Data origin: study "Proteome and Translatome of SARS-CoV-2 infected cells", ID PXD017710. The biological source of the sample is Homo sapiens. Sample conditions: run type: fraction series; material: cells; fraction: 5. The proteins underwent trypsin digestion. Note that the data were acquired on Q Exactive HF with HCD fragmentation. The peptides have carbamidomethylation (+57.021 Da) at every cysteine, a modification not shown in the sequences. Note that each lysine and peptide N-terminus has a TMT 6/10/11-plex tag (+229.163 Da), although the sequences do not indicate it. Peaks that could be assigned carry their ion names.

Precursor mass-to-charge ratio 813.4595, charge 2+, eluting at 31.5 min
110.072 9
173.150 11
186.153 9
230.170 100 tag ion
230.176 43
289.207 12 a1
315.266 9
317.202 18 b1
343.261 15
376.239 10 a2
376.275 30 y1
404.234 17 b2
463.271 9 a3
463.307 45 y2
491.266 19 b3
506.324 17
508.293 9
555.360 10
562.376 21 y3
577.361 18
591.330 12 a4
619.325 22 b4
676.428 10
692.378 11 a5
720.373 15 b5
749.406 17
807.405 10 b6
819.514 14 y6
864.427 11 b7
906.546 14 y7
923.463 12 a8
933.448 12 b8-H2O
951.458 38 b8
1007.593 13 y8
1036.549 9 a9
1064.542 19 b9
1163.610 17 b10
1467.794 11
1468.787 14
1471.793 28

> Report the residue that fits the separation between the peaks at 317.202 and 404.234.
Gap of 87.032 observed, consistent with residue mass 87.032 for serine (S).

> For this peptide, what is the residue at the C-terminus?
K, that is, lysine.

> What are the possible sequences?
SSSQTSGSLVSK
ID confidence: 99%

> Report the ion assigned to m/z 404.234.
The annotation at m/z 404.234 is b2, which stands for the first 2 residues (SS), charge 1+.

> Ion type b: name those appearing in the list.
b1, b2, b3, b4, b5, b6, b7, b8, b9 and b10.

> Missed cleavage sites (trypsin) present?
No missed sites.